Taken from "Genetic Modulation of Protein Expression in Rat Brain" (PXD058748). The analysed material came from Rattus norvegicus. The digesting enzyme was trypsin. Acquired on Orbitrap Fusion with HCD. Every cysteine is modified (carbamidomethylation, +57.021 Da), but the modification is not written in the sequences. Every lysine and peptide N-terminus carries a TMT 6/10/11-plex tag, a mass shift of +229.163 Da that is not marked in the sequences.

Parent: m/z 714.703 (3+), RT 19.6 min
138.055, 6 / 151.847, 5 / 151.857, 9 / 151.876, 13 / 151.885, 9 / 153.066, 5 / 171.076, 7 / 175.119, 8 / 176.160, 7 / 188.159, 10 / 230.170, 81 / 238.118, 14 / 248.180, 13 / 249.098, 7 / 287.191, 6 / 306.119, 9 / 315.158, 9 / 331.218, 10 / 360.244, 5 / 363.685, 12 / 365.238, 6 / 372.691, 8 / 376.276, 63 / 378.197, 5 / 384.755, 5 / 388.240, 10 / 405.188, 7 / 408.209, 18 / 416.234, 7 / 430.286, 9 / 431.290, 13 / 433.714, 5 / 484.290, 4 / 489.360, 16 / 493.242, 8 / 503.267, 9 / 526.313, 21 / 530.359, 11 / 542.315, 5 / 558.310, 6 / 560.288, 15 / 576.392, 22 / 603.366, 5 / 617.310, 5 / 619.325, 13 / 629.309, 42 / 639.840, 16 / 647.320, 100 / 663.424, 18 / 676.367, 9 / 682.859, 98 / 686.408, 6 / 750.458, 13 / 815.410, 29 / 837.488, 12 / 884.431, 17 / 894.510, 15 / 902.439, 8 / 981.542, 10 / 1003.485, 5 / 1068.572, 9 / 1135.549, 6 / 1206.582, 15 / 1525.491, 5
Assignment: DASGSPASTASSGSSSSLK [99%]
Theoretical neutral mass: 2141.0854 Da; Share of listed intensity explained: 53%; Cleavages seen: 16 of 18; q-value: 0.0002; Order not fixed by the main ion series: D1-A2, P6-A7
Annotated peaks: 376.28 is y1, 489.36 is y2, 576.39 is y3, 663.42 is y4, 750.46 is y5, 837.49 is y6, 894.51 is y7, 981.54 is y8, 1068.57 is y9, 416.23 is b2, 503.27 is b3, 560.29 is b4, 647.32 is b5, 815.41 is b7, 902.44 is b8, 1003.49 is b9, 629.31 is b5-18, 884.43 is b8-18, 388.24 is a2, 619.33 is a5, 230.17 is whole tag